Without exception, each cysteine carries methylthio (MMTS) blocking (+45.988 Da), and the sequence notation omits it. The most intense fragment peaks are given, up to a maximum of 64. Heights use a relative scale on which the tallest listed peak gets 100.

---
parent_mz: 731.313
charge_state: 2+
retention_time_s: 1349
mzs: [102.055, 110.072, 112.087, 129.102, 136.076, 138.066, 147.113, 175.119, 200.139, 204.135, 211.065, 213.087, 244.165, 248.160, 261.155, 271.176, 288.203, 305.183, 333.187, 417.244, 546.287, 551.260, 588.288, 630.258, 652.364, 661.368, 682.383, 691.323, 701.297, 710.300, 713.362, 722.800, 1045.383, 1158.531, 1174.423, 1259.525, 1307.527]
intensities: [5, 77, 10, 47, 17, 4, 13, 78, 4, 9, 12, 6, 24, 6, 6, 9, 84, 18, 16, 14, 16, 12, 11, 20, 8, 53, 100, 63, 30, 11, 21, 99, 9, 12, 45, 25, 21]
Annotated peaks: 175.119 (y1); 288.203 (y2); 417.244 (y3); 546.287 (y4); 588.288 (y9^2+); 1045.383 (b8); 1174.423 (b9); 271.176 (y2-NH3); 1158.531 (y9-NH3); 1307.527 (y10-NH3); 722.800 (parent-NH3^2+); 102.055 (immonium E); 110.072 (immonium H); 112.087 (immonium R-NH3)
Rank 1: HCQSEREEELR
Est. probability: 99%
Mods: only the fixed ones | Intensity explained: 48% | Bonds covered: 5 of 10 | Observed mass: 1460.611 Da

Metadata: The sample was prepared from Gallus gallus. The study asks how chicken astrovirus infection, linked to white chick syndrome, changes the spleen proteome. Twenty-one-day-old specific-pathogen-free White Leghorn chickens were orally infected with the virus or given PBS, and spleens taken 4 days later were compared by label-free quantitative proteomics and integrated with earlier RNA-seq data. Sample details: strain: specific-pathogen-free White Leghorn; material: spleen; time: 4 days post-infection. enzyme=trypsin. The measurements were made on Q Exactive.